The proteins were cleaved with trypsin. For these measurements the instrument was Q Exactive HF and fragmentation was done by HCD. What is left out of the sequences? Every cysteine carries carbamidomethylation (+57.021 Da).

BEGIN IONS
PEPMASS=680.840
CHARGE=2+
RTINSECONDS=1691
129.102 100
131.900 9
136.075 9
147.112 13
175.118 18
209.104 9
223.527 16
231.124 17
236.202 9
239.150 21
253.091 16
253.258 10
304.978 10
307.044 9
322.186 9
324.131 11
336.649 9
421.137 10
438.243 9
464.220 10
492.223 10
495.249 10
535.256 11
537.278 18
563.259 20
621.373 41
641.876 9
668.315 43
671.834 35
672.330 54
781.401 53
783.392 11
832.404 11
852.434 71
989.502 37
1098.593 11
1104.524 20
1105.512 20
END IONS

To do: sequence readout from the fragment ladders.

Precursor record: m/z 680.840 | charge 2+ | neutral mass 1359.665 Da.

y ladder from the C-terminus, baseline water + proton = 19.018:
y1 175.118: +156.100 = R
y2 322.186: +147.068 = F
y4 537.278: +215.092 = possibly N + T, or Q + S (order not shown)
y5 668.315: +131.037 = M
y6 781.401: +113.086 = L/I
y7 852.434: +71.033 = A
y8 989.502: +137.068 = H
y9 1104.524: +115.022 = D
From: last y ion; to: whole peptide (MH+); difference: 256.15 = possibly K + Q (order not shown)

So far the sequence reads {256.15}DHALM{215.092}FR, with masses in place of the unread parts. Leu and Ile weigh the same, so both are written L.

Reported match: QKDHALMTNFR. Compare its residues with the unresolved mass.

QK weighs 256.154, for the gap of 256.15.
TN weighs 215.091, for the gap of 215.092.
Calculated mass 1359.672 Da; observed 1359.665 Da.

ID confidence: 0.99
Matched peaks:
y1	175.118
internal HA	209.104
b2-H2O	239.150
internal DH	253.091
y2	322.186
internal DHA	324.131
b4-NH3	492.223
y8(2+)	495.249
y4	537.278
b5-NH3	563.259
y5	668.315
p-H2O(2+)	671.834
p-NH3(2+)	672.330
y6	781.401
y7	852.434
y8	989.502
y9	1104.524